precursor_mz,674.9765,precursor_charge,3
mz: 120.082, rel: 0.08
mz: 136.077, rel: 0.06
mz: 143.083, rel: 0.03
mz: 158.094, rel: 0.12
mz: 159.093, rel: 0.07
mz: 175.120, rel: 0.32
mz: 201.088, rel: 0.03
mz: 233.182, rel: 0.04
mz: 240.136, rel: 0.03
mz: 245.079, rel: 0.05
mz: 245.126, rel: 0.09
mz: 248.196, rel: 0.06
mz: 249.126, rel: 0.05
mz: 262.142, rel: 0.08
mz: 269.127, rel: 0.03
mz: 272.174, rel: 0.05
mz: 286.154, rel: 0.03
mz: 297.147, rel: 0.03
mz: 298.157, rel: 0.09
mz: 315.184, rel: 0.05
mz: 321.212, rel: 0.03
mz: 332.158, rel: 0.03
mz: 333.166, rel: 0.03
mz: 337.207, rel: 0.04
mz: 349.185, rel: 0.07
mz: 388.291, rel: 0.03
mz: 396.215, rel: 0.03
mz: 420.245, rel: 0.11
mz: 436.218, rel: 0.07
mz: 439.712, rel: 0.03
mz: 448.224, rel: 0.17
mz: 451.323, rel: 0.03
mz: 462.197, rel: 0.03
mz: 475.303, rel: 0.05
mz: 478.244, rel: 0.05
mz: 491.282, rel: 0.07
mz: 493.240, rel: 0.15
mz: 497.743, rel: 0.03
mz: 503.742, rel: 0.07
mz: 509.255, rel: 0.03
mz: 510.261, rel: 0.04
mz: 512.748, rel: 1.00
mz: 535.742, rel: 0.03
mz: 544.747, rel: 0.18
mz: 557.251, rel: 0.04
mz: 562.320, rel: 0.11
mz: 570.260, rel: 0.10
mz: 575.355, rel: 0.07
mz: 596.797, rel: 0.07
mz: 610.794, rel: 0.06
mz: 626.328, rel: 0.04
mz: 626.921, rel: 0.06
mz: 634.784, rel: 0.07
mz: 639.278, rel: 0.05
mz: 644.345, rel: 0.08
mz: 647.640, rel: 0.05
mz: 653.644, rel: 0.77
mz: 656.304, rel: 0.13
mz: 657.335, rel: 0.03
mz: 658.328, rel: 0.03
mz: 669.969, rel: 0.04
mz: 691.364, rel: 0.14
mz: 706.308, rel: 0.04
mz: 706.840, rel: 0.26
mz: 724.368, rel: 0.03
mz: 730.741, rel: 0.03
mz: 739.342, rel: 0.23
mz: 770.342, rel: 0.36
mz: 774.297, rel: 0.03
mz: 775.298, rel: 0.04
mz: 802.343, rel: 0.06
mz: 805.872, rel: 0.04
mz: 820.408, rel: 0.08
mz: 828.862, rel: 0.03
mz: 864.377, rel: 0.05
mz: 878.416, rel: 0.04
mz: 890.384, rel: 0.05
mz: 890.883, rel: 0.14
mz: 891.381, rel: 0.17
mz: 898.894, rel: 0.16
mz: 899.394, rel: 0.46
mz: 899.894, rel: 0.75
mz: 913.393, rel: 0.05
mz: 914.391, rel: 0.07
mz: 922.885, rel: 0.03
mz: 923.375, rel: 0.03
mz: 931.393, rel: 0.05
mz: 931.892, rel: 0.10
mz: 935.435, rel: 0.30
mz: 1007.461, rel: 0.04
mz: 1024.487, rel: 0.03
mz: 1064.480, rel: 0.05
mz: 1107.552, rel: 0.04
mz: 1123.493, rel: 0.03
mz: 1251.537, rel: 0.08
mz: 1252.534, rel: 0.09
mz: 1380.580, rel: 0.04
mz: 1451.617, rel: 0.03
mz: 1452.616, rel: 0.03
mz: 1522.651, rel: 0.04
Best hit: (tmtpro)-DAAEEDERM(ox)YGSSSR [confident]
Elemental formula: C74[13C]7H128N22[15N]2O34S
Mass error: +7.7 ppm
Matched intensity: 48%
Source protein: Protein bassoon (Bsn, O88737)
Species: Mus musculus
Measured neutral mass: 2021.908 Da
Order not shown by the fragments: none
Peak annotations: imm Y (136.077), y1-NH3 (158.094), y1 (175.120), y2-NH3 (245.126), y3-NH3 (332.158), y3 (349.185), b1 (420.245), y4 (436.218), b2 (491.282), y5 (493.240), y9-CH4SO 2+ (512.748), y9-H2O 2+ (535.742), y9 2+ (544.747), b3 (562.320), b8 2+ (610.794), y6-NH3 (639.278), prec-CH4SO 3+ (653.644), y6 (656.304), b4 (691.364), y7-CH4SO (739.342), y14-CH4SO 2+ (770.342), y14 2+ (802.343), b5 (820.408), b12-H2O 2+ (828.862), b6 (935.435), y9-CH4SO (1024.487), b7 (1064.480)

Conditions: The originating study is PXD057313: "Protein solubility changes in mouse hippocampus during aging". The specimen is from Mus musculus. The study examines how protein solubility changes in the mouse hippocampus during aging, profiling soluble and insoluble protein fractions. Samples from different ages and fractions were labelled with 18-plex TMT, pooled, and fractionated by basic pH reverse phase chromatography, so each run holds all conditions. Sample details: run type: fraction series; material: hippocampus; fraction: 9. Enzyme used for proteolysis: trypsin. Fragmentation by HCD; spectra measured on Orbitrap Exploris 480.